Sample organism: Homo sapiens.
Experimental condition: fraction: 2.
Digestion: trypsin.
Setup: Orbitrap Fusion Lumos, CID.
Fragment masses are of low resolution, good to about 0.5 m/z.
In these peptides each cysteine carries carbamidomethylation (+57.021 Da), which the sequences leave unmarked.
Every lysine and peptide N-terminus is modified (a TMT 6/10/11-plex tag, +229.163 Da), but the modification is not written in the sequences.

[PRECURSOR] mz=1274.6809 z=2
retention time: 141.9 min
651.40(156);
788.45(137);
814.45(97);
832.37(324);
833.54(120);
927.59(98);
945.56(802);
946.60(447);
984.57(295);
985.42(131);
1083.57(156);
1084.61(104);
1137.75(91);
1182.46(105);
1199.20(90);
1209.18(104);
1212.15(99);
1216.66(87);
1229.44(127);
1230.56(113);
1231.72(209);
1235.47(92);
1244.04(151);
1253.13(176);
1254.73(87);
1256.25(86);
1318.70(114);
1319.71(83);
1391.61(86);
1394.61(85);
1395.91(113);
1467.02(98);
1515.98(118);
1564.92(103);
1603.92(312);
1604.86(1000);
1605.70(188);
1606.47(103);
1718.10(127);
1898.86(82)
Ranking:
1. QSGGTTALPLYFVGLYCDK [90%]
PTMs: only the fixed ones | Chemical formula: C111[13C]8H184N24[15N]2O33S | Monoisotopic mass: 2547.3449 Da | Intensity explained: 67% | Bonds covered: 6 of 18 | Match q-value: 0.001 | Protein match: Large ribosomal subunit protein mL44 (MRPL44, Q9H9J2) | Location: 260-278 | Observed mass: 2547.347 Da | Order not fixed by the main ion series: Q1-A7, P9-Y11, G14-Y16, C17-K19
Assignments: 651.40: y3+, 814.45: y4+ or b7-H2O+, 832.37: b7+, 833.54: b7+ iso1, 927.59: y5+ or b8-H2O+, 945.56: b8+, 946.60: b8+ iso1, 984.57: y6+, 985.42: y6+ iso1, 1083.57: y7+, 1084.61: y7+ iso1, 1137.75: b10-H2O+, 1318.70: b11+, 1319.71: b11+ iso1, 1564.92: b13+, 1603.92: y11+, 1604.86: b14-NH3+, 1605.70: b14-NH3+ iso1, 1718.10: b15-NH3+